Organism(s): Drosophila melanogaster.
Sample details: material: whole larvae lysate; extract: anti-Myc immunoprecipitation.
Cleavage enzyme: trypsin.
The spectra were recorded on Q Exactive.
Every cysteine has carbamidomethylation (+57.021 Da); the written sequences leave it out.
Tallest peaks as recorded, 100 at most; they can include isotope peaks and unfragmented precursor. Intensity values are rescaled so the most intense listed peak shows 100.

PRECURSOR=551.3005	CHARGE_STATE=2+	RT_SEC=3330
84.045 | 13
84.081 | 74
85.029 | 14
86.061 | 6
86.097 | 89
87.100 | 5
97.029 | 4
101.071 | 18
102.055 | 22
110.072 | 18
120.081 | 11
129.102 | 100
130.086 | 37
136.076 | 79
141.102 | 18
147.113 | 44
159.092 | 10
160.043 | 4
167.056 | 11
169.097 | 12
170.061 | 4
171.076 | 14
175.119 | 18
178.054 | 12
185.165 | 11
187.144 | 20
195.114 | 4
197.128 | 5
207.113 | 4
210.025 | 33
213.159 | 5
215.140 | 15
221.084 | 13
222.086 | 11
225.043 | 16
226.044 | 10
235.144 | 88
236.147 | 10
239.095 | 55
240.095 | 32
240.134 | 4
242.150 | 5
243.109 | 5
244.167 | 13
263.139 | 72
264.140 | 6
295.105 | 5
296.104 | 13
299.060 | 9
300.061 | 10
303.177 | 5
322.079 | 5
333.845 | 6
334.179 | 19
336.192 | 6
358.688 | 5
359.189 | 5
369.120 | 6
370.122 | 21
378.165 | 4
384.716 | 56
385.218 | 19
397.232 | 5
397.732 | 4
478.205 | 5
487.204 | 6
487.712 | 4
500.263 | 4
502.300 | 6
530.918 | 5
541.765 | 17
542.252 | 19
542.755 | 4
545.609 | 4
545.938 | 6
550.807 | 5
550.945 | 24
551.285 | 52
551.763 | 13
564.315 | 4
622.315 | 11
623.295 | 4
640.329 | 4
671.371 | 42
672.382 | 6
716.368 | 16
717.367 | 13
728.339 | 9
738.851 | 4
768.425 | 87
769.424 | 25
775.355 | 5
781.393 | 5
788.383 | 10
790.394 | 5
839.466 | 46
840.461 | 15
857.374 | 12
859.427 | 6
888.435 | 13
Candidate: VYAPPAQVEK
Confidence in the match: 98%
Next best: none found
PTMs: none
Formula: C51H80N12O15
Precursor error: -0.1 ppm
Matched intensity: 49%
Order not fixed by the main ion series: V1-Y2, P5-E9
Peak labels:
84.045 imm(E-H2O)
84.081 imm(K-NH3)
101.071 imm(Q)
102.055 imm(E)
129.102 y1-H2O+
130.086 y1-NH3+
136.076 imm(Y)
147.113 y1+
235.144 a2+
236.147 a2+ iso1
263.139 b2+
264.140 b2+ iso1
334.179 b3+
336.192 y6++
384.716 y7++
385.218 y7++ iso1
622.315 PPAQVE internal
671.371 y6+
768.425 y7+
769.424 y7+ iso1
839.466 y8+